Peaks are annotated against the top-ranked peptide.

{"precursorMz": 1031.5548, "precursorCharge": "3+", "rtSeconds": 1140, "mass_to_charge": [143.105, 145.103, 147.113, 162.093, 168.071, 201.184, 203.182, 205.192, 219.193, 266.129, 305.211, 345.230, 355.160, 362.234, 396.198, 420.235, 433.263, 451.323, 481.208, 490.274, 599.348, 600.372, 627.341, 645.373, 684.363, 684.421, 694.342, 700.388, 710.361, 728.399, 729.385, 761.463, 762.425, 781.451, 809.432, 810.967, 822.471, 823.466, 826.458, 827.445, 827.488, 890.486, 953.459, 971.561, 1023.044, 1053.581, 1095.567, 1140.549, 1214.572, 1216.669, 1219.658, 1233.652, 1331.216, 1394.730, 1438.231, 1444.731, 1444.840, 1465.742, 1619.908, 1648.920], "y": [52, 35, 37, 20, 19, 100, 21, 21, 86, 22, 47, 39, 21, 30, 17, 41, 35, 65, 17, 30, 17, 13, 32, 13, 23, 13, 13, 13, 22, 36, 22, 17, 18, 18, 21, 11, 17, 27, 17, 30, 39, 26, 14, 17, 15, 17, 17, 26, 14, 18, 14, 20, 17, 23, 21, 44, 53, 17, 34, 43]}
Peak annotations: int AGH (266.129) | tag ion (305.211) | int PQE (355.160) | b1 (362.234) | b2 (433.263) | y1 (451.323) | b3 (490.274) | a4 (599.348) | b4 (627.341) | b5-H2O (710.361) | b5 (728.399) | y3 (761.463) | b6-H2O (809.432) | int PEYK(itraq8) (822.471) | b6 (827.488) | y4 (890.486) | b8 (1053.581) | b9 (1216.669) | y7 (1219.658) | y15++ (1233.652) | y9 (1444.731) | b10 (1648.920)
Candidate peptides:
1. (itraq8)-GAGHTVPEYK(itraq8)PQESLEFYK(itraq8), probability 0.99
Modified residues: an iTRAQ 8-plex tag on the N-terminus, an iTRAQ 8-plex tag on K10 and an iTRAQ 8-plex tag on K19 | Calculated mass: 3091.6747 Da | Precursor mass error: -10.4 ppm | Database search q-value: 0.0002 | Precursor neutral mass: 3091.643 Da

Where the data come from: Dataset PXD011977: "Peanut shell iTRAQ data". Sample: Arachis hypogaea. Protein cleavage by trypsin. Mass spectrometer used: TripleTOF 5600.